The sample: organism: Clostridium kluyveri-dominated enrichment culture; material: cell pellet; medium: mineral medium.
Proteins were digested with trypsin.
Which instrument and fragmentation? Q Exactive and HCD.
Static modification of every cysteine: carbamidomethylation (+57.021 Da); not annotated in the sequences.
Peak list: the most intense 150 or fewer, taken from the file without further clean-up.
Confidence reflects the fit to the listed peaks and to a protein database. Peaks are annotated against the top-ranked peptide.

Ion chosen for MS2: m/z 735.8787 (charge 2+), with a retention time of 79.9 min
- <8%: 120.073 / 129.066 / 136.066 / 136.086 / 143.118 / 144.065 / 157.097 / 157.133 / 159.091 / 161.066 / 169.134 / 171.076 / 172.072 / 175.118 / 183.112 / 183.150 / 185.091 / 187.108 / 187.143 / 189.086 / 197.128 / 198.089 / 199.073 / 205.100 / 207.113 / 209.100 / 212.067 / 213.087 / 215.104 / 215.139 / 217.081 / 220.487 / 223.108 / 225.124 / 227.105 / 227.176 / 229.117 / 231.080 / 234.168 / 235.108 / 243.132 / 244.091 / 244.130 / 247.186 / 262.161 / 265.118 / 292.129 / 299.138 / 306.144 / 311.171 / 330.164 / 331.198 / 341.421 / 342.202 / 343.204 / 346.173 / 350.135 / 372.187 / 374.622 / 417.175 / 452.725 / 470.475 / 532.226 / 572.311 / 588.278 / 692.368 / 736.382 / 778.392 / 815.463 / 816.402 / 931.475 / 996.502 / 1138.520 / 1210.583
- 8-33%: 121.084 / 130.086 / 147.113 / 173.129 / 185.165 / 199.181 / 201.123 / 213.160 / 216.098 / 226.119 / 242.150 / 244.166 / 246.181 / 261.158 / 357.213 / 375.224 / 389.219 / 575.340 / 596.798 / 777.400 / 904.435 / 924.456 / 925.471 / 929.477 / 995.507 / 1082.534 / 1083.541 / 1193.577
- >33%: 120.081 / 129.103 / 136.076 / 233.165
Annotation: 147.113: y1, 246.181: y2, 375.224: y3, 575.340: y5, 777.400: y7, 924.456: y8, 995.507: y9, 1082.534: y10, 1210.583: y11, 261.158: b2, 389.219: b3, 129.103: y1-H2O, 130.086: y1-NH3, 357.213: y3-H2O, 1193.577: y11-NH3, 596.798: y11-H2O^2+, 372.187: b3-NH3, 233.165: a2, 173.129: internal TV-CO, 183.112: internal TV-H2O, 189.086: internal DT-CO, 198.089: internal QS-H2O, 199.073: internal DT-H2O, 201.123: internal TV, 207.113: internal FS-CO, 216.098: internal QS, 217.081: internal DT, 229.117: internal VE, 235.108: internal FS, 242.150: internal LQ, 306.144: internal SAF, 330.164: internal TVE, 350.135: internal FSD, 120.081: imm. F, 121.084: imm. F iso1, 234.168: a2 iso1, 247.186: y2 iso1, 262.161: b2 iso1, 996.502: y9 iso1, 1083.541: y10 iso1
Call: FLQSAFSDTVEVK [high]
Mods: none
Formula: C67H103N15O22
Precursor error: +1.8 ppm
Share of listed intensity explained: 59%
Bonds covered: 9 of 12
Residues the ladder does not order: F1-L2, S7-D8, T9-V10